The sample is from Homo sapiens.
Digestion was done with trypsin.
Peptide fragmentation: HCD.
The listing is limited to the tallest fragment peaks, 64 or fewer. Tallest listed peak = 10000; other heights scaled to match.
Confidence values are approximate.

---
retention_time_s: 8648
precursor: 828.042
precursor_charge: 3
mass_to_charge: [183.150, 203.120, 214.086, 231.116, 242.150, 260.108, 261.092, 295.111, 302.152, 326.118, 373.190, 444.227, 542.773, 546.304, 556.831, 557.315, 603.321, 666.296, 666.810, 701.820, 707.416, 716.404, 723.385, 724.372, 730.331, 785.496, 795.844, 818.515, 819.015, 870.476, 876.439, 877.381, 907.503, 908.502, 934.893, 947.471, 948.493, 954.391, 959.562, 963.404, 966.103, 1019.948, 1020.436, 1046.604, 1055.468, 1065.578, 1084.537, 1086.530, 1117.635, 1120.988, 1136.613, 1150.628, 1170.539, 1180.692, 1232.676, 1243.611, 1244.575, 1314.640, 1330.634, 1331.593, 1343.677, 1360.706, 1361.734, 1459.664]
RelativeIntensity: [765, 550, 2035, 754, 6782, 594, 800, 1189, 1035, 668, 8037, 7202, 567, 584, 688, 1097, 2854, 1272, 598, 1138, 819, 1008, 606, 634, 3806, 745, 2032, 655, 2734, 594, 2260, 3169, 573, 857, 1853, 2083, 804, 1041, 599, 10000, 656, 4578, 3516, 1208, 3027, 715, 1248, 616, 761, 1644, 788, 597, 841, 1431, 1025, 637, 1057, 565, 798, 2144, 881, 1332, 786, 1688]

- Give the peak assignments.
  546.304,y5
603.321,y6
716.404,y7
876.439,y8
947.471,y9
1084.537,y10
542.773,y10²⁺
1244.575,y11
1331.593,y12
666.296,y12²⁺
701.820,y13²⁺
1459.664,y14
730.331,y14²⁺
795.844,y15²⁺
877.381,y16²⁺
934.893,y17²⁺
963.404,y18²⁺
1019.948,y19²⁺
1055.468,y20²⁺
1120.988,y21²⁺
1170.539,y22²⁺
242.150,b2
373.190,b3
444.227,b4
557.315,b5
954.391,y18-H2O²⁺
203.120,int(VM-CO)
231.116,int(VM)
260.108,int(MGA)
295.111,int(YM)
302.152,int(VMA)

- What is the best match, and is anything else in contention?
  [+43.0058]-VVMALGDYMGASC[+57.0215]HAC[+57.0215]IGGTNVR (prob. 99%)

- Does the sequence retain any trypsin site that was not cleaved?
  No site was missed.

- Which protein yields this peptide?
  Eukaryotic initiation factor 4A-I (EIF4A1, P60842), residues 119 to 141.

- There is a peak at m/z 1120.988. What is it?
  The peak at m/z 1120.988 is assigned to y21²⁺, which represents the last 21 residues (MALGDYMGASCHACIGGTNVR), charge 2+.

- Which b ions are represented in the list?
  b2, b3, b4 and b5.